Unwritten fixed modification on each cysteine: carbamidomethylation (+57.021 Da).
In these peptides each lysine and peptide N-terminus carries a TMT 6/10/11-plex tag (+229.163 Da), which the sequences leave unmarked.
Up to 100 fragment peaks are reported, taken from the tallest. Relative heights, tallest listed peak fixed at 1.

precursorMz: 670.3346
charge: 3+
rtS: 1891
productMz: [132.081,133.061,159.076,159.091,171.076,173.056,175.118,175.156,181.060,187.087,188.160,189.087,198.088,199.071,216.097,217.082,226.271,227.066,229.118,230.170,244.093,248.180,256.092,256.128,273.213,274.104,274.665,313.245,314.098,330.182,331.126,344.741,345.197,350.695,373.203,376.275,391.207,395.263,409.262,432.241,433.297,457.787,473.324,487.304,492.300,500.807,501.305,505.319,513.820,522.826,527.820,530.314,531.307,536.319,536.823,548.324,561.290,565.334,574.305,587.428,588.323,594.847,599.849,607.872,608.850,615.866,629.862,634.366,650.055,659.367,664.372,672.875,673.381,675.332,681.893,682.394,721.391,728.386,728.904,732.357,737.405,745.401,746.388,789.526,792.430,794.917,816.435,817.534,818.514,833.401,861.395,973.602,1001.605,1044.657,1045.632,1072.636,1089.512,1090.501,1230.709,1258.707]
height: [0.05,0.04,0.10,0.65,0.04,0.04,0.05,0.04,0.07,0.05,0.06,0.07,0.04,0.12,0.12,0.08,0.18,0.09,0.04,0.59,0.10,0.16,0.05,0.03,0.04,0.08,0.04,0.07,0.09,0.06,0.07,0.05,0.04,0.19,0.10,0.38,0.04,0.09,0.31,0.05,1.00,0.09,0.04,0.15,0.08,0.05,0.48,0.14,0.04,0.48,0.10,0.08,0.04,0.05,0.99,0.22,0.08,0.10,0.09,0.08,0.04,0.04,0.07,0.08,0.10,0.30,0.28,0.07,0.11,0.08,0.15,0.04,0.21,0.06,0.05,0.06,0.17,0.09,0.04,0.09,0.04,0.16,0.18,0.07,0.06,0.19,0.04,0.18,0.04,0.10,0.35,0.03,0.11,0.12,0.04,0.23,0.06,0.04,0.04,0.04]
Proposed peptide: AMENGEIDQASEEK
Certainty: highly likely, 90%
Calculated monoisotopic mass: 2007.9825 Da | Precursor mass error: -0.3 ppm | Matched intensity: 18% | Bonds covered: 10 of 13 | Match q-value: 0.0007 | From protein: Oxysterol-binding protein-related protein 1 (OSBPL1A, Q9BXW6) | Location: 880-893 | Precursor neutral mass: 2007.982 Da | Order not fixed by the main ion series: A1-E3, I7-D8
Peak annotations:
- intact tag, 230.17
- a1+, 273.21
- y1+, 376.28
- y2-H2O+, 487.30
- y2+, 505.32
- b3+, 561.29
- y3+, 634.37
- b4+, 675.33
- y4+, 721.39
- b5+, 732.36
- y5+, 792.43
- a6+, 833.40
- b6+, 861.40
- b8+, 1089.51

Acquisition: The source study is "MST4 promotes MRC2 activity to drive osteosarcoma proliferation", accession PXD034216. Sample organism: Homo sapiens. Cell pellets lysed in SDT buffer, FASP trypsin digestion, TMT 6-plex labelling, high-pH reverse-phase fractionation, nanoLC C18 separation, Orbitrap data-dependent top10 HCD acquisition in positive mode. Sample conditions: strain: SaOS-2; material: osteosarcoma cells; tmt mix: MST4 overexpression and empty vector control, three replicates each. Peptides were generated by digestion with trypsin. Tandem mass spectra were obtained on Orbitrap Fusion by means of HCD fragmentation.